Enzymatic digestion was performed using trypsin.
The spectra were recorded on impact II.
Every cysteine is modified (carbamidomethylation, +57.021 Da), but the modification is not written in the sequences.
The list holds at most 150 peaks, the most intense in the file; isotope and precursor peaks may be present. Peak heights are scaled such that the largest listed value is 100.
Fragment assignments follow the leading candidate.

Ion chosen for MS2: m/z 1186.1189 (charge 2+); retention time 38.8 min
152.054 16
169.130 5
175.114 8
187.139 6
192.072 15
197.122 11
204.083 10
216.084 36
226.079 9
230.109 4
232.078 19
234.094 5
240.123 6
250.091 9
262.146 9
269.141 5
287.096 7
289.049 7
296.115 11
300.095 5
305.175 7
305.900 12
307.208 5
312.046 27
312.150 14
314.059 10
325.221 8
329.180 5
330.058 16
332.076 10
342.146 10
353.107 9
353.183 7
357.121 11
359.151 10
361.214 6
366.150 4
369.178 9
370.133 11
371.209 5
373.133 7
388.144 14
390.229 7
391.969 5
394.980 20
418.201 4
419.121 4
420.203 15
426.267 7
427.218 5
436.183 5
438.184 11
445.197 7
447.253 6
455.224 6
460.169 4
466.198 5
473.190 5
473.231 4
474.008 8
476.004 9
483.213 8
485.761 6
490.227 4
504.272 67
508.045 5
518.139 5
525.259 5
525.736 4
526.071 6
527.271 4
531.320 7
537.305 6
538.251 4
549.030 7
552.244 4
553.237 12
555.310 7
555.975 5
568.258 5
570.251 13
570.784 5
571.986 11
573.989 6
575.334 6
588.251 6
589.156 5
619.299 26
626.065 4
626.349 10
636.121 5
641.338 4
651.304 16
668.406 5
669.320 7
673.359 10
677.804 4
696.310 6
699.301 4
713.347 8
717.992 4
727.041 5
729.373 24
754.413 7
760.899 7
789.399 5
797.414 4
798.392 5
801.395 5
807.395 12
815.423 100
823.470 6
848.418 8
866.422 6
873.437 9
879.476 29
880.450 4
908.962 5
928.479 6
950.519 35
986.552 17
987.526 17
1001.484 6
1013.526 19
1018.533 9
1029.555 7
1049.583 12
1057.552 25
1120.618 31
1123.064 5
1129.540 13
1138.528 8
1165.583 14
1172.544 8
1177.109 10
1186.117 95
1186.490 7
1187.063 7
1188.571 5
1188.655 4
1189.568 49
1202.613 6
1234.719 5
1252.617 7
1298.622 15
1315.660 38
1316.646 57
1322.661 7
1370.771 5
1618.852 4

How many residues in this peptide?
Length: 22 residues.

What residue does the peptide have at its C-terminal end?
The residue is arginine (R).

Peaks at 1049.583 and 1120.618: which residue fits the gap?
The spacing of 71.035 matches alanine (A), whose residue mass is 71.037.

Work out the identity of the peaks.
y2 +SR (262.146) | y3 +V (361.214) | y5 +AV (531.320) | y8 +PNH (879.476) | y9 +A (950.519) | y10 +V (1049.583) | y11 +A (1120.618) | y13 +HL (1370.771) | y16 2+ +QSC (873.437) | y17 2+ +A (908.962) | b3 +KPV (325.221) | b4 +T (426.267) | b5 +E (555.310) | b6 +A (626.349) | b7 +Q (754.413) | b9 +SC (1001.484) | b10 +H (1138.528) | b12 +LA (1322.661) | b3-H2O (307.208) | b5-H2O (537.305) | precursor-H2O 2+ (1177.109) | precursor 2+ (1186.117)

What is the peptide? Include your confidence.
KPVTEAQSCHLAVAPNHAVVSR
Probability: 95%